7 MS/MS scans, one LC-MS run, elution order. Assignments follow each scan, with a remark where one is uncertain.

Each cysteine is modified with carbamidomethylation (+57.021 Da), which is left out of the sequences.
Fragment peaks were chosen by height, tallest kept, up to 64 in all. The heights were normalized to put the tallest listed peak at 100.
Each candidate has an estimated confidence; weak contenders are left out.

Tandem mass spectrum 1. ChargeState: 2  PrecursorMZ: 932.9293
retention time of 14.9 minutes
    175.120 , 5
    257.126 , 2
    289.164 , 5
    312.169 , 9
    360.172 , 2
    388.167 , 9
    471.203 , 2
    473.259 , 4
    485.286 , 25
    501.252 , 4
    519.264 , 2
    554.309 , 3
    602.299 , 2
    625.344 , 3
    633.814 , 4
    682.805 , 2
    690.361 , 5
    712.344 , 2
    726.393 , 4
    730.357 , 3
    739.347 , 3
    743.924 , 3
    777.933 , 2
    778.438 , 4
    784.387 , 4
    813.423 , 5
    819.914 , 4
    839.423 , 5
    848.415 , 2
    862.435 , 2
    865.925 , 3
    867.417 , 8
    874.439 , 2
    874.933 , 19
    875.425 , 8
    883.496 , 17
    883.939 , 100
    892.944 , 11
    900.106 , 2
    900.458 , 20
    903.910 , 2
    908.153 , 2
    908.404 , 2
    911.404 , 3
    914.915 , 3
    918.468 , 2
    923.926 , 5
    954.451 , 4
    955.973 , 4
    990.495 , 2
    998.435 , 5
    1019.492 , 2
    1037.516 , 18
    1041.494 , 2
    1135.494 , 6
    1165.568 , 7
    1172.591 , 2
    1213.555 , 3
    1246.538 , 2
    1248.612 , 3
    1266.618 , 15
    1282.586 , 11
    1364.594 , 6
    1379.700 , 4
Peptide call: AGAGMITQHSSTAS(+79.97)PVNR, 99%
Explained intensity: 74%
Bonds covered: 10 of 17
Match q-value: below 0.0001
Matched peaks: prec-H3PO4++ (883.94), y4 (485.29), y9-H3PO4 (900.46), y10-H3PO4 (1037.52), y12-H3PO4 (1266.62), b14-H3PO4 (1282.59), b5 (388.17), b9 (867.42), y11-H3PO4 (1165.57), y12 (1364.59), y10 (1135.49), y8-H3PO4 (813.42), y1 (175.12), prec-H2O++ (923.93), y2 (289.16), y13-H3PO4++ (690.36), y9 (998.44), a9 (839.42), y16-H3PO4++ (819.91), y12-H3PO4++ (633.81), a6 (473.26), y15-H3PO4++ (784.39), b10 (954.45), y13-H3PO4 (1379.70), y7-H3PO4 (726.39), b6 (501.25), y6-H3PO4 (625.34), b8 (730.36), y8 (911.40), y13++ (739.35), y5-H3PO4 (554.31), a5 (360.17), b4 (257.13), y11-NH3 (1246.54), b7 (602.30), b8-H2O (712.34), y10-H3PO4++ (519.26), y12++ (682.81), y17-H3PO4++ (848.42)

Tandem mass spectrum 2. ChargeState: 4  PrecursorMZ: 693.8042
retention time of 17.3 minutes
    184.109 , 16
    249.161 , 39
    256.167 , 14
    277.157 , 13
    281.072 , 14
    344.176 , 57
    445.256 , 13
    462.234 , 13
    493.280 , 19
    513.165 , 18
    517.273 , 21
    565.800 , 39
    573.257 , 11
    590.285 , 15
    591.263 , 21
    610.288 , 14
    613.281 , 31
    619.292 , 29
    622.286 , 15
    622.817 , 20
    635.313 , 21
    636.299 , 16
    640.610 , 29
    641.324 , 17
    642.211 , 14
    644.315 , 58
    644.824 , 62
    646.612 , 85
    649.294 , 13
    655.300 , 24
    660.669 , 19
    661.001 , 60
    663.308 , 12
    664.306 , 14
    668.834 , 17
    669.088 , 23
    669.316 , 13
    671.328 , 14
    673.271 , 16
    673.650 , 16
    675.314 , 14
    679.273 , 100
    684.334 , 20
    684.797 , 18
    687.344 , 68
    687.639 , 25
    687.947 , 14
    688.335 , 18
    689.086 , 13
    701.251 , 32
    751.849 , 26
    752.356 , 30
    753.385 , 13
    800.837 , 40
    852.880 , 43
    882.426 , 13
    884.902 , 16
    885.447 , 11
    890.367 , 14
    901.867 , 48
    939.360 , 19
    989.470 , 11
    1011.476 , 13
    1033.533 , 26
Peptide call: AKPAAQSEEETATS(+79.97)PAAS(+79.97)PTPQSAER, 15%; else AKPAAQS(+79.97)EEETATS(+79.97)PAASPTPQSAER, 10%; else AKPAAQS(+79.97)EEETATSPAAS(+79.97)PTPQSAER, 10%
Matched peaks for the first candidate: y6 (687.34), y6++ (344.18), y4 (462.23), y8 (885.45)

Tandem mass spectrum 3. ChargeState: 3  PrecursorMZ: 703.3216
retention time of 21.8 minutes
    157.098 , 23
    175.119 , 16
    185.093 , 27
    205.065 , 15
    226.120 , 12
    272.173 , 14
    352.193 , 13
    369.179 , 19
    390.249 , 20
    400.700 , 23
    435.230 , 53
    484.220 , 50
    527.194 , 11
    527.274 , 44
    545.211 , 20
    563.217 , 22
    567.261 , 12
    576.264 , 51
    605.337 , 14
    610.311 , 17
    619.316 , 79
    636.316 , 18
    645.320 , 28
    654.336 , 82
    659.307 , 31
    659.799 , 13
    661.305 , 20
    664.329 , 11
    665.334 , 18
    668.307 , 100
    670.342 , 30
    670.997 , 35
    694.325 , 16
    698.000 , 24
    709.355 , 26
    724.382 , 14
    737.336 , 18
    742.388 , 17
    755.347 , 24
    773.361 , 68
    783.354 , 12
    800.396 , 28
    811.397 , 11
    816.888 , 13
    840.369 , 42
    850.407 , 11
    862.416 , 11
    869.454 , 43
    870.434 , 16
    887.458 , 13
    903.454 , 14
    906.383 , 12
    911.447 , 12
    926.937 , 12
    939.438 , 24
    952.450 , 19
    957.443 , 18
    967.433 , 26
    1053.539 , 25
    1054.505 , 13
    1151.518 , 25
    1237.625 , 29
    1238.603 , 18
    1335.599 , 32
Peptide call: M(+15.99)GPSSSPIPSPSPS(+79.97)PTDSKR, 85%; else M(+15.99)GPSSSPIPSPSPSPT(+79.97)DSKR, 10%
Explained intensity: 63%
Bonds covered: 10 of 19
Matched peaks for the first candidate: y12++ (668.31), y12-H3PO4++ (619.32), b8 (773.36), y8-H3PO4++ (435.23), y10++ (576.26), y8++ (484.22), y10-H3PO4++ (527.27), y8-H3PO4 (869.45), y12 (1335.60), y12-H2O++ (659.31), y12-H3PO4 (1237.63), int PS (185.09), b8-CH4SO (709.36), y8 (967.43), y10 (1151.52), y10-H3PO4 (1053.54), b8-H2O (755.35), b10-H2O (939.44), int PS-CO (157.10), b6 (563.22), b6-H2O (545.21), y3 (390.25), int PSPS (369.18), y18++ (952.45), b10 (957.44), y1 (175.12), b2 (205.07), y14-H3PO4++ (724.38), y18-H3PO4++ (903.45), y6++ (352.19), y12-NH3++ (659.80), y15++ (816.89), b11 (1054.51), y10-H2O++ (567.26)

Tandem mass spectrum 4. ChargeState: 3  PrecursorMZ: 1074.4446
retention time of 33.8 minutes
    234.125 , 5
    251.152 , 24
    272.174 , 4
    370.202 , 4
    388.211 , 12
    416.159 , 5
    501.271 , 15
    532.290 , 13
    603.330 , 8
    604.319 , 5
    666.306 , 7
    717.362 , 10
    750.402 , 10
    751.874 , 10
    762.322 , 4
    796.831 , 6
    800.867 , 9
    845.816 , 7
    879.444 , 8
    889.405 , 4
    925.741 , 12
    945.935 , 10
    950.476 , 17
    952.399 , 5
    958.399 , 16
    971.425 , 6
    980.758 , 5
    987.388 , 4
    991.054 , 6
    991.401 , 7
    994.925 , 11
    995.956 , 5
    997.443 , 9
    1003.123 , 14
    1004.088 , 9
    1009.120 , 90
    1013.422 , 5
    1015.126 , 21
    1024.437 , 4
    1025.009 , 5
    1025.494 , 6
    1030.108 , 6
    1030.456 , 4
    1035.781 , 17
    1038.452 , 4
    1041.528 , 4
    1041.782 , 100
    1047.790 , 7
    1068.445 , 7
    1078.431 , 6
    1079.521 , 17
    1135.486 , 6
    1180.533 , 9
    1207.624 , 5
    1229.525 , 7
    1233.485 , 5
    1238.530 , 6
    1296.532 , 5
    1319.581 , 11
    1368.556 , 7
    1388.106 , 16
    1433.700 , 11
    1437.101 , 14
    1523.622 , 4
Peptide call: LHHYDERS(+79.97)DGESDS(+79.97)PEKEAEFAPYPR, 98%
Explained intensity: 51%
Bonds covered: 14 of 25
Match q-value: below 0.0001
Matched peaks: prec-H3PO4+++ (1041.78), b2 (251.15), y8 (950.48), y9 (1079.52), y24-H3PO4++ (1437.10), y4 (532.29), b3 (388.21), y12 (1433.70), y17++ (994.93), y6 (750.40), y13-H3PO4++ (751.87), y17-H3PO4++ (945.94), y12++ (717.36), y13++ (800.87), y5 (603.33), y7 (879.44), prec-H2O+++ (1068.45), b14-H3PO4++ (845.82), b5 (666.31), y21-H3PO4++ (1229.53), y23-H3PO4++ (1368.56), b9-H3PO4 (1135.49), y10 (1207.62), int HYD (416.16), b22-H3PO4++ (1296.53), y10++ (604.32), b9 (1233.49), b3-H2O (370.20), b13-H3PO4 (1523.62), y2 (272.17), b13-H3PO4++ (762.32)

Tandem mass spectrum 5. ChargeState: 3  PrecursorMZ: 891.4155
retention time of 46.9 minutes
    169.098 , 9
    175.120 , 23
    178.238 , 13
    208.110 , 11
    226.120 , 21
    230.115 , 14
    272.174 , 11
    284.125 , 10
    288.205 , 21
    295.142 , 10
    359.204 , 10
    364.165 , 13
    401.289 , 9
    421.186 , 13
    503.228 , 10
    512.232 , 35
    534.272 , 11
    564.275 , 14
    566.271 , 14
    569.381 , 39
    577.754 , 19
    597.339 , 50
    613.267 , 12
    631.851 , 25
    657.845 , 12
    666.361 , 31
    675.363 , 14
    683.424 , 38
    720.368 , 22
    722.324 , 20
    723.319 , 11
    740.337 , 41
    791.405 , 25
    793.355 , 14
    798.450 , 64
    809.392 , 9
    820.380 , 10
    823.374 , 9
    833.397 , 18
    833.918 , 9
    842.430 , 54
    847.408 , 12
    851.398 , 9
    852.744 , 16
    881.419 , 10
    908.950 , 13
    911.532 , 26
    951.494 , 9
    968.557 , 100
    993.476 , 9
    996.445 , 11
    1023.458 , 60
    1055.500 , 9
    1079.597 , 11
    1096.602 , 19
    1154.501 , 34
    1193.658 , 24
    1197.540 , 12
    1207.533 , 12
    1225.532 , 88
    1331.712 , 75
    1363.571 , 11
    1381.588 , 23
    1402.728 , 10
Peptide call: TQAQHSSPGEMASS(+79.97)PQGLDNPALLR, 98%
Explained intensity: 62%
Bonds covered: 15 of 24
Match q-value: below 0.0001
Matched peaks: y9 (968.56), b12 (1225.53), y7 (798.45), b10 (1023.46), y11++ (597.34), b7 (740.34), y5 (569.38), y6 (683.42), b10++ (512.23), b11 (1154.50), y8 (911.53), y12-H3PO4++ (631.85), y11 (1193.66), y1 (175.12), b14-H3PO4 (1381.59), int PQ (226.12), y2 (288.21), b7-H2O (722.32), b11++ (577.75), y13-H3PO4++ (675.36), b2 (230.12), b5 (566.27), a12 (1197.54), b12-H2O (1207.53), b12++ (613.27), y10-NH3 (1079.60), b3-NH3 (284.13), b10-H2O++ (503.23), y3 (401.29), int PA (169.10)

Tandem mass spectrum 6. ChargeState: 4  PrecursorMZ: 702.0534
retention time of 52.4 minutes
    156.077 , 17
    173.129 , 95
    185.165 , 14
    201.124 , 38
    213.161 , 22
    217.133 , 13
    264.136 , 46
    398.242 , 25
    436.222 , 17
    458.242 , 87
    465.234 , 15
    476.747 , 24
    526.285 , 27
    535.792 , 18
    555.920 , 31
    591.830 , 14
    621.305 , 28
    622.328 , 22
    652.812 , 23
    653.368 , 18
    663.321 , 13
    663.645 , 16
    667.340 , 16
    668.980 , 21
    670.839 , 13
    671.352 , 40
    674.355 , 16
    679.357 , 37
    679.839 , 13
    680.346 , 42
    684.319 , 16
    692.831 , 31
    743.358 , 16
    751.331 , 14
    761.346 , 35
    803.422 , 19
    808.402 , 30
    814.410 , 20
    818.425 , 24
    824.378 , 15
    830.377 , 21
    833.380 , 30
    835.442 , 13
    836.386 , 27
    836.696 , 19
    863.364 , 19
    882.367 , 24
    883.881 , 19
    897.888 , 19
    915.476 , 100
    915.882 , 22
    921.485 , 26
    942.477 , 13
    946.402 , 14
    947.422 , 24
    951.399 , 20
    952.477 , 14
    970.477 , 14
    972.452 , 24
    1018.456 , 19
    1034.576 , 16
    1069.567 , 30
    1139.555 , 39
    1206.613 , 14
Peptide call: SLLSHEFQDET(+79.97)DTEEETLYSSKH, 45%; else SLLSHEFQDETDT(+79.97)EEETLYSSKH, 40%
Matched peaks for the first candidate: a2 (173.13), y4 (458.24), b2 (201.12), y13-H3PO4++ (761.35), y5 (621.31), y16-H3PO4++ (947.42), y7-NH3 (818.43), b7 (814.41), y1 (156.08), b6 (667.34), y7 (835.44), b8 (942.48)

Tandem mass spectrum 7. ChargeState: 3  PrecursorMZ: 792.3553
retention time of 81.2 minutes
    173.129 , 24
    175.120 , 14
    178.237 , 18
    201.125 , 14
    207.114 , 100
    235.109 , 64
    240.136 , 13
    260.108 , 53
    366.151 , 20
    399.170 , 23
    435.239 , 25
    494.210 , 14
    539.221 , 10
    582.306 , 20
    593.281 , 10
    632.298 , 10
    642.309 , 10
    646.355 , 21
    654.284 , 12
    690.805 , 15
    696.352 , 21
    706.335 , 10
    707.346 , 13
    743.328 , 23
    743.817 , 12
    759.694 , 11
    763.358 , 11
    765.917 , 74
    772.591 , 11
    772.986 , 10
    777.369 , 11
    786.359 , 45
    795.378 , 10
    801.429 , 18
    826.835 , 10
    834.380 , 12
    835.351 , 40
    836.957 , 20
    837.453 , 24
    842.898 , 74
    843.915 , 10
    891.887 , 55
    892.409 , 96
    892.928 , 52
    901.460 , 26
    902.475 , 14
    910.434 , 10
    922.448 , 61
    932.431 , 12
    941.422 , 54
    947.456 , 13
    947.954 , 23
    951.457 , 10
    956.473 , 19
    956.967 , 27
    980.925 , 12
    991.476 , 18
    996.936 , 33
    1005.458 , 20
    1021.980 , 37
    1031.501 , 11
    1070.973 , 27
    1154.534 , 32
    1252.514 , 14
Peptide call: SFMQVLCEKYS(+79.97)PENFPYR, 99%
Explained intensity: 55%
Bonds covered: 12 of 17
Matched peaks: a2 (207.11), y13-H3PO4++ (842.90), b2 (235.11), y7 (922.45), y13++ (891.89), y14++ (941.42), int MQ (260.11), y12-H3PO4++ (786.36), y12++ (835.35), y16-H3PO4++ (1021.98), y15-NH3++ (996.94), y9-H3PO4 (1154.53), y16++ (1070.97), y3 (435.24), y5 (696.35), y4 (582.31), y15++ (1005.46), b3 (366.15), y8-H3PO4 (991.48), y10++ (690.81), y1 (175.12), b4 (494.21), y9 (1252.51), prec-H3PO4+++ (759.69), b5 (593.28), y11-H3PO4++ (706.34), y12-NH3++ (826.84)

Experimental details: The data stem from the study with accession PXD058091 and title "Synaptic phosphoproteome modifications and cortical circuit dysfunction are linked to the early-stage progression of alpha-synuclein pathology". Derived from Mus musculus. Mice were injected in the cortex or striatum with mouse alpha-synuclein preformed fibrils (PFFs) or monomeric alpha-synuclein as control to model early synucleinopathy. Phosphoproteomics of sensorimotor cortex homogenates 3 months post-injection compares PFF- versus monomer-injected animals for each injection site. Experimental condition: strain: C57; material: sensorimotor cortex homogenate; treatment: alpha-synuclein preformed fibrils; time: 3 months post-injection; extract: phosphopeptide enrichment (PolyMAC). Peptides were produced with trypsin as the protease. The peptide ions were fragmented by HCD; the mass spectrometer was Orbitrap Fusion Lumos.